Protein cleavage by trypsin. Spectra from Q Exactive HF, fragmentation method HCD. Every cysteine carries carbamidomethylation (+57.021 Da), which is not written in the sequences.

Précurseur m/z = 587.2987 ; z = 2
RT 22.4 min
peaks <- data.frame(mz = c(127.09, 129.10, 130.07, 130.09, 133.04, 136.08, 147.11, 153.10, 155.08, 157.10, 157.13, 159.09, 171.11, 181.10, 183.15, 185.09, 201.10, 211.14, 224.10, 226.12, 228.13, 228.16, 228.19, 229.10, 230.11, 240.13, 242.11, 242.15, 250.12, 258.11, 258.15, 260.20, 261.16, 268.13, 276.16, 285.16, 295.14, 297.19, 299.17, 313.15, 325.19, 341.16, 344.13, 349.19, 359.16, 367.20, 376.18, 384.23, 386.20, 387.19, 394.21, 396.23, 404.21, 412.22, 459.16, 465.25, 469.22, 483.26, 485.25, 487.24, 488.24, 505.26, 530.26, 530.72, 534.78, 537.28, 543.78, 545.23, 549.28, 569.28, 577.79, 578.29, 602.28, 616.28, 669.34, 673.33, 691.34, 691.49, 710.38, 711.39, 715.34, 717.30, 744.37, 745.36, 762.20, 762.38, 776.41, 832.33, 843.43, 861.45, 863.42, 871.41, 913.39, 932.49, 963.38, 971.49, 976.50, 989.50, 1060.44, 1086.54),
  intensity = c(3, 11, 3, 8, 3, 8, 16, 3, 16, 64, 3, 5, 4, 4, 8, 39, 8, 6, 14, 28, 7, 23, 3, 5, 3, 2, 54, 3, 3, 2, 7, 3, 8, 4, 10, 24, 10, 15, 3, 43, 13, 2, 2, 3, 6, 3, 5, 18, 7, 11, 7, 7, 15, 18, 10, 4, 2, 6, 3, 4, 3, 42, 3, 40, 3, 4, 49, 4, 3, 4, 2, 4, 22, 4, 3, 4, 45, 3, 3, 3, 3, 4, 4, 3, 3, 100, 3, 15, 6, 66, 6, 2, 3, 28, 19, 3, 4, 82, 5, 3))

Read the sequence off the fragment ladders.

The precursor at m/z 587.2987, charge 2+, has a neutral mass of 1172.583 Da.

y series (read from the C-terminus; start 19.018, water plus a proton):
y1 147.11: +128.09 = K
y2 276.16: +129.05 = E
y3 404.21: +128.05 = Q
y4 505.26: +101.05 = T
y5 691.34: +186.08 = W
y6 762.38: +71.04 = A
y7 861.45: +99.07 = V
y8 932.49: +71.04 = A
y9 989.50: +57.01 = G
Beyond the last y ion, up to the whole peptide (MH+): 184.09 = a gap that could be P + S

b ions, from the N-terminus, starting at a proton (1.007):
b2 185.09: +184.08 = a gap that could be P + S
b3 242.11: +57.02 = G
b4 313.15: +71.04 = A
b5 412.22: +99.07 = V
b6 483.26: +71.04 = A
b7 669.34: +186.08 = W

That gives {184.08}GAVAWTQEK; these steps do not settle the rest.

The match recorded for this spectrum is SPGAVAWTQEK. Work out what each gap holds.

184.08 = SP (calculated 184.085)
Its calculated mass is 1172.583 Da, and the precursor gives 1172.583.

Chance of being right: 99%
Assigned peaks: 762.38 = y6 | 989.50 = y9 | 861.45 = y7 | 157.10 = a2 | 242.11 = b3 | 543.78 = y10(2+) | 691.34 = y5 | 313.15 = b4 | 505.26 = y4 | 185.09 = b2 | 932.49 = y8 | 226.12 = int. PGA | 285.16 = a4 | 412.22 = b5 | 384.23 = a5 | 147.11 = y1 | 155.08 = int. PG | 404.21 = y3 | 224.10 = b3-H2O | 325.19 = int. PGAV | 387.19 = y3-NH3 | 129.10 = y1-H2O | 295.14 = b4-H2O | 276.16 = y2 | 130.09 = y1-NH3 | 394.21 = b5-H2O | 386.20 = y3-H2O | 258.15 = y2-H2O | 228.13 = int. GAV | 396.23 = int. PGAVA | 359.16 = int. TQE | 483.26 = b6 | 159.09 = imm W | 578.29 = precursor-H2O(2+) | 545.23 = int. WTQE | 744.37 = y6-H2O | 673.33 = y5-H2O | 465.25 = b6-H2O | 171.11 = int. AV | 534.78 = y10-H2O(2+) | 971.49 = y9-H2O | 230.11 = int. TQ | 488.24 = y4-NH3 | 299.17 = int. GAVA | 669.34 = b7 | 127.09 = int. PG-CO